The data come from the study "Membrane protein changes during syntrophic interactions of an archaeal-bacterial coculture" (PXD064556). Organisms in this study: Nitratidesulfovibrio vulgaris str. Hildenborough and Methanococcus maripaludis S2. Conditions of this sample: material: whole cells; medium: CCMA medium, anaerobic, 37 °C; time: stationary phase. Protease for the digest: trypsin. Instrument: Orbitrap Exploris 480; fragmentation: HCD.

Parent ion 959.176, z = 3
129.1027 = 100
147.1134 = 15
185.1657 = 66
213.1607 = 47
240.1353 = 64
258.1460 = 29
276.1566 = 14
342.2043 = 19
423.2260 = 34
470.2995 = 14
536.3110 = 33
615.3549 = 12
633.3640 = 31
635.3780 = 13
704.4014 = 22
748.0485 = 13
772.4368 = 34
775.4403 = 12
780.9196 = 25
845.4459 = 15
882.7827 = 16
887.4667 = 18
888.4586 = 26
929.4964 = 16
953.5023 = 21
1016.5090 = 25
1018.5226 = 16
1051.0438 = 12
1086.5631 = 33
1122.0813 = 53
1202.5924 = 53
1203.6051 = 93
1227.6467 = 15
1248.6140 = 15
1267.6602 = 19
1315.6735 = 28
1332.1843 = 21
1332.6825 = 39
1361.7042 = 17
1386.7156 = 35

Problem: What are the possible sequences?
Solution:
- LVEKYAAQDTELKALWEDHVLFEK (very high, 99%)

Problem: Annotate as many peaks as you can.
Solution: 129.10 is y1-H2O, 147.11 is y1, 185.17 is a2, 213.16 is b2, 258.15 is y2-H2O, 276.16 is y2, 342.20 is b3, 423.23 is y3, 470.30 is b4, 536.31 is y4, 615.35 is b5-H2O, 633.36 is b5, 635.38 is y5, 704.40 is b6, 772.44 is y6, 775.44 is b7, 780.92 is b14^2, 845.45 is y21^3, 887.47 is y7, 888.46 is y22^3, 929.50 is y15^2, 953.50 is precursor-NH3^3, 1016.51 is y8, 1018.52 is b9, 1051.04 is y17^2, 1086.56 is y18^2, 1122.08 is y19^2, 1202.59 is y9, 1203.61 is y20^2, 1248.61 is b11, 1267.66 is y21^2, 1315.67 is y10, 1332.18 is y22^2, 1332.68 is y22^2 13C, 1361.70 is b12, 1386.72 is y11